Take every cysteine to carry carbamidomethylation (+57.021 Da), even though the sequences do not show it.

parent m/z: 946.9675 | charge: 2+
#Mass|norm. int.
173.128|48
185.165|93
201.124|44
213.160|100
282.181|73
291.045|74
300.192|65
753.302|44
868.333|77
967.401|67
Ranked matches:
1) LVSLSAQNLVDCSTEEK, 90%
Mods: only the fixed ones | Intensity explained: 89% | Cleavages seen: 5 of 16 | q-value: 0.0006 | From protein: Cathepsin S (Ctss, Q02765) | Residues: 157-173 | Measured neutral mass: 1891.920 Da | Order not fixed by the main ion series: L1-V2, L4-L9, C12-K17
Fragment ions: y6 at 753.302 | y7 at 868.333 | y8 at 967.401 | b2 at 213.160 | b3 at 300.192 | b3-H2O at 282.181 | a2 at 185.165 | internal SL-CO at 173.128 | internal SL at 201.124

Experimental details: organism=Rattus norvegicus. Conditions of this sample: method: nanoLC-MS/MS, data-dependent acquisition, label-free. Enzyme: trypsin.